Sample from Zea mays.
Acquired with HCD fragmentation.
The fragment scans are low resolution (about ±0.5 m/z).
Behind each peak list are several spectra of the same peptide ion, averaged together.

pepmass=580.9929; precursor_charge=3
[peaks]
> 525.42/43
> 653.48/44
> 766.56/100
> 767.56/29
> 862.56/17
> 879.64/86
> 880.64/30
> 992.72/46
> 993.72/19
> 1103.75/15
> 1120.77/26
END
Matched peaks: y5 at 525.42, y6 at 653.48, y7 at 766.56, y8 at 879.64, y9 at 992.72, y10 at 1120.77, b7 at 862.56, y10-NH3 at 1103.75, y7 isotope at 767.56, y8 isotope at 880.64, y9 isotope at 993.72
Best candidate: YVETQQLLLQIAGHK
Certainty: 90%
Formula: C79H129N21O23; Calculated monoisotopic mass: 1739.9570 Da; Bond coverage: 6 of 14; Stretches of unproven order: Y1-Q5, I11-K15